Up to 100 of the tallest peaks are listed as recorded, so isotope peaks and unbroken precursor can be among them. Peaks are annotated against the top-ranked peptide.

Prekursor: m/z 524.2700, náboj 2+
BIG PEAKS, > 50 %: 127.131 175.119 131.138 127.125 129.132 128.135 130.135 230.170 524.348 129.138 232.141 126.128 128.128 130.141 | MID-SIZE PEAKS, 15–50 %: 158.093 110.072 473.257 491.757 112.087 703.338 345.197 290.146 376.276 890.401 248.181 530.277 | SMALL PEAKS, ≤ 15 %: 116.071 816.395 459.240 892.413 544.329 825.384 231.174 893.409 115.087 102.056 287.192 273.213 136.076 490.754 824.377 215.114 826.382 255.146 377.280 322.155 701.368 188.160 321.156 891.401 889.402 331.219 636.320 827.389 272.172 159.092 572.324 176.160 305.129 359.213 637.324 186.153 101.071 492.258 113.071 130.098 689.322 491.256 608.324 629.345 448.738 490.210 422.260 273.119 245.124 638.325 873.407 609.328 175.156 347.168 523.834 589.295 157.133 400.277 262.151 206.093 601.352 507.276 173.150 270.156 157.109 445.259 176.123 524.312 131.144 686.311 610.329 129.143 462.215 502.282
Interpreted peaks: imm E at 102.056 | imm R-NH3 at 112.087 | reporter ion at 126.128 | reporter ion at 127.125 | reporter ion at 127.131 | reporter ion at 128.128 | reporter ion at 128.135 | reporter ion at 129.132 | reporter ion at 129.138 | reporter ion at 129.143 | reporter ion at 130.135 | reporter ion at 130.141 | reporter ion at 131.138 | reporter ion at 131.144 | y1-H2O+ at 157.109 | y1-NH3+ at 158.093 | y1+ at 175.119 | y1+ M+1 at 176.123 | y2-NH3+ at 215.114 | intact tag at 230.170 | intact tag M+1 at 231.174 | y2+ at 232.141 | a1+ at 331.219 | y3+ at 347.168 | b1+ at 359.213 | a2+ at 445.259 | b2+ at 473.257 | a3+ at 544.329 | b3+ at 572.324 | y6+ at 689.322 | b4+ at 701.368 | b5+ at 816.395
Putative peptide: (+229.16)-ENVEDGR (confidence 98%)
Modifications: a TMT 6/10/11-plex tag on the N-terminus | Formula: C39[13C]4H71N12[15N]O17 | Theoretical neutral mass: 1046.5195 Da | Explained intensity: 67% | Bonds covered: 6 of 6 | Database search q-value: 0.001 | Protein: Dimethylaniline monooxygenase [N-oxide-forming] 2 (Fmo2, Q8K2I3) | Order not fixed by the main ion series: none

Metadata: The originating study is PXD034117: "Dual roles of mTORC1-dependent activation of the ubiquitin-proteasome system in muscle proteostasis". The sample material stems from Mus musculus. Conditions of this sample: material: skeletal muscle. Cleavage enzyme: trypsin. The data come from Q Exactive HF.